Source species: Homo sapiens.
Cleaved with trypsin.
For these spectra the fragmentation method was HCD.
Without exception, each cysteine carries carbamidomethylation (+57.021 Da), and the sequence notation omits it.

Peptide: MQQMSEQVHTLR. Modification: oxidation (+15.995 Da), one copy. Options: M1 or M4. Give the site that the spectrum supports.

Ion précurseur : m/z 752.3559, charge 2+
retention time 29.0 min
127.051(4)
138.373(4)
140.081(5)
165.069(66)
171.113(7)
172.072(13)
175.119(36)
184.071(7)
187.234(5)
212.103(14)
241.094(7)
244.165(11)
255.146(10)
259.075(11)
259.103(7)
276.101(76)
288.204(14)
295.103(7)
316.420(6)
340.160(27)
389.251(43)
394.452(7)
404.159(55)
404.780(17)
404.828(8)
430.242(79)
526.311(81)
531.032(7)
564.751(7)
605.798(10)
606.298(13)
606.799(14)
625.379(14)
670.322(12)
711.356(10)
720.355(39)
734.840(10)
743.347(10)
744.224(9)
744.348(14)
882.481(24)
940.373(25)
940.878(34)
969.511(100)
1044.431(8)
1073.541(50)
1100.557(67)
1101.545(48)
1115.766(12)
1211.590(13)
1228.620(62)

The answer is M1, corresponding to M[Oxidation]QQMSEQVHTLR. Looking at b2+ at 276.101, y9+ at 1100.557 and y10+ at 1228.620, the match is with M1, not with M4.

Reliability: 0.99
Peak assignments:
m/z 175.119: y1+
m/z 212.103: b2-CH4SO+
m/z 259.075: b2-NH3+
m/z 276.101: b2+
m/z 288.204: y2+
m/z 340.160: b3-CH4SO+
m/z 389.251: y3+
m/z 404.159: b3+
m/z 526.311: y4+
m/z 606.298: y10-NH3++
m/z 606.799: y10-NH3++ iso1
m/z 625.379: y5+
m/z 670.322: y11-NH3++
m/z 720.355: precursor-CH4SO++
m/z 743.347: precursor-H2O++
m/z 882.481: y7+
m/z 969.511: y8+
m/z 1100.557: y9+
m/z 1211.590: y10-NH3+
m/z 1228.620: y10+